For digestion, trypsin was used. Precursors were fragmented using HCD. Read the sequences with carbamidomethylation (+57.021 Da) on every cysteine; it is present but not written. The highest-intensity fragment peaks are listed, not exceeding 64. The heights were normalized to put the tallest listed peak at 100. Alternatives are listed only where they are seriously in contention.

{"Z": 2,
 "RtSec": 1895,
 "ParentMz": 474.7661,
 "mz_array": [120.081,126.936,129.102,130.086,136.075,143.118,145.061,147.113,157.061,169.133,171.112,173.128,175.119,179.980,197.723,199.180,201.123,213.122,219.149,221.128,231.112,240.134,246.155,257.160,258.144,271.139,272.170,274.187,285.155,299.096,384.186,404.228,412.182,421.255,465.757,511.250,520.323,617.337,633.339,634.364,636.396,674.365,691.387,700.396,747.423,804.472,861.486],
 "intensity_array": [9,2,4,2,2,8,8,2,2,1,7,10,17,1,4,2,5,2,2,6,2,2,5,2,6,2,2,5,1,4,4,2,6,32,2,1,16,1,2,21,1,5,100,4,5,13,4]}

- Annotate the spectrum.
  175.119: y1 +R | 274.187: y2 +V | 421.255: y3 +F | 520.323: y4 +V | 634.364: y5 +N | 691.387: y6 +G | 804.472: y7 +L | 861.486: y8 +G | 145.061: b2 +SG | 258.144: b3 +L | 257.160: y2-NH3 | 404.228: y3-NH3 | 617.337: y5-NH3 | 674.365: y6-NH3 | 240.134: b3-H2O | 412.182: b5-NH3 | 511.250: b6-NH3 | 465.757: p-H2O²⁺ | 143.118: internal GL-CO | 171.112: internal GL | 271.139: internal GNV | 285.155: internal LGN | 120.081: Imm-F

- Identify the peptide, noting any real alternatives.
  1. SGLGNVFVR - very high

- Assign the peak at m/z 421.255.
  Assignment for m/z 421.255: y3, i.e. the last 3 residues (FVR), charge 1+.

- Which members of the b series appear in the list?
  b2 and b3.

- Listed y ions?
  y1, y2, y3, y4, y5, y6, y7 and y8.

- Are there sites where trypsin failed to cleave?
  No missed sites.